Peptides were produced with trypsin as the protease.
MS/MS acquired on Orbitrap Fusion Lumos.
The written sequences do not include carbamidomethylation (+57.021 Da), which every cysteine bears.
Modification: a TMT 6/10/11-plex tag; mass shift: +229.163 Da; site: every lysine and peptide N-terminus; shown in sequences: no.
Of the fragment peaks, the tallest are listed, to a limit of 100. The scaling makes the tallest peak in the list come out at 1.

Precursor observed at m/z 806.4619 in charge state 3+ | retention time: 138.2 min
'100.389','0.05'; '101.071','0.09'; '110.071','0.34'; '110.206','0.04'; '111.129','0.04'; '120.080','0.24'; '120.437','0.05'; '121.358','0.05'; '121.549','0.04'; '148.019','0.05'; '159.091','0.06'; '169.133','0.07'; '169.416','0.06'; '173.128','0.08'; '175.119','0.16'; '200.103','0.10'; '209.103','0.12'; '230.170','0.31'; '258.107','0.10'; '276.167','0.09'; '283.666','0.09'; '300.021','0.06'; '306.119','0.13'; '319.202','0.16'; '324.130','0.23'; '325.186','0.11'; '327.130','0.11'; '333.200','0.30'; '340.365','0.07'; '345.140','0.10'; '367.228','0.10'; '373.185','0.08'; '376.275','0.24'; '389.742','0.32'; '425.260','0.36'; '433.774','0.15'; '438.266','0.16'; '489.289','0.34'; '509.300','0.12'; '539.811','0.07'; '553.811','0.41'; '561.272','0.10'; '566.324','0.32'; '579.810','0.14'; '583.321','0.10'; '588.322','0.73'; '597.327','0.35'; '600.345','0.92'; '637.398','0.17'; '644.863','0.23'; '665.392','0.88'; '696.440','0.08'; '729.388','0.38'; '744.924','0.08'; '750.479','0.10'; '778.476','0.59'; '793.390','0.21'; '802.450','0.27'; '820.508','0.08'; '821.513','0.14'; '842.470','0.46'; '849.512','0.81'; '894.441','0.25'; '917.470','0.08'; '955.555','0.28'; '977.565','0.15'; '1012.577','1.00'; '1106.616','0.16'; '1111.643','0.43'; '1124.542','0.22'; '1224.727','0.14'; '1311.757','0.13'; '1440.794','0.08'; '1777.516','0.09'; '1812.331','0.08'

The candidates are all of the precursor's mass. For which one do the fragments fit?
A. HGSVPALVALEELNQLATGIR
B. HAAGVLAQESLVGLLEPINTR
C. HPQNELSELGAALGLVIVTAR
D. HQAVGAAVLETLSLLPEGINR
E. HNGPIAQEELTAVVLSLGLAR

HAAGVLAQESLVGLLEPINTR (B).

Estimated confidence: 99%
Peak annotations:
- 175.119: y1+ +R
- 276.167: y2+ +T
- 600.345: y5+ +PIN
- 729.388: y6+ +E
- 842.470: y7+ +L
- 955.555: y8+ +L
- 1012.577: y9+ +G
- 1111.643: y10+ +V
- 1224.727: y11+ +L
- 1311.757: y12+ +S
- 1440.794: y13+ +E
- 367.228: b1+ +H
- 438.266: b2+ +A
- 509.300: b3+ +A
- 566.324: b4+ +G
- 283.666: b4++
- 665.392: b5+ +V
- 333.200: b5++
- 778.476: b6+ +L
- 389.742: b6++
- 849.512: b7+ +A
- 425.260: b7++
- 977.565: b8+ +Q
- 489.289: b8++
- 1106.616: b9+ +E
- 553.811: b9++
- 597.327: b10++ +S
- 373.185: y3-NH3+
- 583.321: y5-NH3+
- 588.322: b10-H2O++
- 644.863: b11-H2O++
- 637.398: a5+
- 750.479: a6+
- 821.513: a7+
- 200.103: internal AQ
- 258.107: internal QE
- 325.186: internal PIN
- 327.130: internal QES-H2O
- 345.140: internal QES
- 101.071: Q immonium
- 110.071: H immonium
- 230.170: intact tag